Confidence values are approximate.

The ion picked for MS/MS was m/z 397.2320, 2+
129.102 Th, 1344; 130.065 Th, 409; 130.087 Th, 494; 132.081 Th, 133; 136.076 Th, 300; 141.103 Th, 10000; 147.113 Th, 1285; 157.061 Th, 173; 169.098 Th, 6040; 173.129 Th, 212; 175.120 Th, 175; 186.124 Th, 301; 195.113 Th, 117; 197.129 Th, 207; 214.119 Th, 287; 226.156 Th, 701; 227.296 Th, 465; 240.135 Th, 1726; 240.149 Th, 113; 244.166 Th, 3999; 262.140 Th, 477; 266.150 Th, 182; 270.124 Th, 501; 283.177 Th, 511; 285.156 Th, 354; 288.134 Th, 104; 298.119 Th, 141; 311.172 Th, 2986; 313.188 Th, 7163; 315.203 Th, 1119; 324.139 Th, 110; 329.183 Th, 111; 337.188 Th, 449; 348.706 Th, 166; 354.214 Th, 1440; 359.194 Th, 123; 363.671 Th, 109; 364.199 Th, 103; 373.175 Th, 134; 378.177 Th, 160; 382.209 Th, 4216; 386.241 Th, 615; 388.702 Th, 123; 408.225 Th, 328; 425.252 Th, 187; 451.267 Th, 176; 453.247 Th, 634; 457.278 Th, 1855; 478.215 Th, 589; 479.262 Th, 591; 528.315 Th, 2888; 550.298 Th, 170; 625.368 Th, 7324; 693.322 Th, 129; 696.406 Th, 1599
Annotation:
- y1-H2O, 129.10
- y1-NH3, 130.09
- a2, 141.10
- y1, 147.11
- b2, 169.10
- y2-H2O, 226.16
- b5^2, 240.14
- y2, 244.17
- KE[-18.0106]A internal, 311.17
- y6^2, 313.19
- y3, 315.20
- PKE[-18.0106] internal, 337.19
- KE[-18.0106]AA internal, 382.21
- y4, 386.24
- b4, 408.23
- a5, 451.27
- b5, 479.26
- b6, 550.30
- y6, 625.37
Peptide: APKE[-18.0106]AAPK
Reliability: likely
Next best: PAKE[-18.0106]AAPK - long shot
These differ by one swap of neighbours.

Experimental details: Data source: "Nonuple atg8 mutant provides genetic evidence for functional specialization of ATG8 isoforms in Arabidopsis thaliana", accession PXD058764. Source organism: Arabidopsis thaliana. Conditions of this sample: strain: Col-0; material: seedlings, 7-day-old; extract: streptavidin pull-down of biotinylated proteins, on-bead trypsin digest. The proteins underwent trypsin digestion. Mass spectrometer: Orbitrap Exploris 480. Fragmentation method: HCD.